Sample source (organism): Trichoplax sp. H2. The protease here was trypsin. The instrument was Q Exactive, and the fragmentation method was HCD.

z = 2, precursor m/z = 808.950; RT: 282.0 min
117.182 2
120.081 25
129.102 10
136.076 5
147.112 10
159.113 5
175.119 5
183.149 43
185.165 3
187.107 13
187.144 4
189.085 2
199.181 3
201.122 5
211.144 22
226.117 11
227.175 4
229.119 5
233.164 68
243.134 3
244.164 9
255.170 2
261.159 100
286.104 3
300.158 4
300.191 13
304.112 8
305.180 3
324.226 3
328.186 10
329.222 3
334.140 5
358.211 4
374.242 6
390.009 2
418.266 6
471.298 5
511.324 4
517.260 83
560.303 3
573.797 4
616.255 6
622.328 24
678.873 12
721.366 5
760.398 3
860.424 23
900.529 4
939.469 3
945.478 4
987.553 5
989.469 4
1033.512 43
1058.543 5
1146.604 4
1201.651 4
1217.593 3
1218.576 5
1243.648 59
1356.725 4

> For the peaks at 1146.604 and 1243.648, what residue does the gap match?
Observed 97.044, residue mass 97.053, matched to proline (P).

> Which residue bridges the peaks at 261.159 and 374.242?
Spacing 113.083 -> leucine or isoleucine (L/I), residue mass 113.084.

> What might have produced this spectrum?
FLIPLPQSSTDIGTK - very high

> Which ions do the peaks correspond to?
120.081 [immonium F] | 129.102 [y1-H2O] | 147.112 [y1] | 183.149 [internal IP-CO] | 189.085 [internal ST] | 199.181 [internal LI-CO] | 201.122 [internal DI-CO] | 211.144 [internal IP] | 226.117 [internal PQ] | 227.175 [internal LI] | 229.119 [internal DI] | 233.164 [a2] | 261.159 [b2] | 286.104 [internal STD-H2O] | 304.112 [internal STD] | 305.180 [y3] | 324.226 [internal LIP] | 374.242 [b3] | 418.266 [y4] | 471.298 [b4] | 517.260 [y10^2] | 573.797 [y11^2] | 616.255 [internal PQSSTD] | 622.328 [y12^2] | 678.873 [y13^2] | 721.366 [y7] | 1033.512 [y10] | 1146.604 [y11] | 1243.648 [y12] | 1356.725 [y13]

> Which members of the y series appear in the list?
y1, y3, y4, y7, y10, y11, y12 and y13.

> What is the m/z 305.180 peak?
The ion y3 gives the peak at m/z 305.180; it corresponds to the last 3 residues (GTK), charge 1+.

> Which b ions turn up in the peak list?
b2, b3 and b4.